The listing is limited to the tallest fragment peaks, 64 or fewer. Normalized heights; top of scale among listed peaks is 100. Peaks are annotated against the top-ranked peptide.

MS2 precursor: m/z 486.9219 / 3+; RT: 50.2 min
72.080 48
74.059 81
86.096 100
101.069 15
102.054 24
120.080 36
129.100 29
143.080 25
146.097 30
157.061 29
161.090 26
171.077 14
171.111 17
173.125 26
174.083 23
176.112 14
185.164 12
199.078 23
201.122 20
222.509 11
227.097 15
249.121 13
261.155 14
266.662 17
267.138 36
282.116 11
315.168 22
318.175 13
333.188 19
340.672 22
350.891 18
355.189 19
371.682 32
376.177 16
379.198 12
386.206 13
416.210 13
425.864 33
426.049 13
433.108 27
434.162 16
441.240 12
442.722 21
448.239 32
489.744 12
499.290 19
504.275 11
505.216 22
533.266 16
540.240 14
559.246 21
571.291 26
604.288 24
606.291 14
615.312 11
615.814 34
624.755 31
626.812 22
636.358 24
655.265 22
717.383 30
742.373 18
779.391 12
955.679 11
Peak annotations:
y1++ 74.059
y2+ 261.155
y3+ 376.177
y4+ 505.216
y5+ 604.288
y6+ 717.383
y11++ 615.814
b7+ 742.373
y1-H2O+ 129.100
b5-H2O+ 540.240
a1+ 102.054
a2+ 201.122
imm. V 72.080
imm. L/I 86.096
imm. Q 101.069
Ranking:
1) EVQNSLALVEDNK - confident
Elemental formula: C61H103N17O24 | Theoretical neutral mass: 1457.7362 Da | Error: +5.3 ppm | Backbone bonds with an ion: 7 of 12 | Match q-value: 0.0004 | Protein: PGF-CTERM sorting domain-containing protein (HFX_2459, I3R7D4) | Protein positions: 713-725 | Observed mass: 1457.744 Da | Residues the ladder does not order: E1-V2, Q3-A7

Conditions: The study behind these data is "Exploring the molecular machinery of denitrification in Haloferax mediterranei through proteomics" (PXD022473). Organism of origin: Haloferax mediterranei ATCC 33500. Sample details: strain: R-4 (ATCC 33500); material: membrane fraction (detergent micelles); genotype: wild type; treatment: anaerobic with 50 mM nitrate (denitrifying); time: 6 days anaerobic incubation; medium: 20% salt water with 0.5% yeast extract; extract: Triton X-100 solubilised membrane proteins; method: reversed-phase peptide LC, positive ESI QTOF, Auto MS/MS. The digesting enzyme was trypsin. Ions fragmented via CID.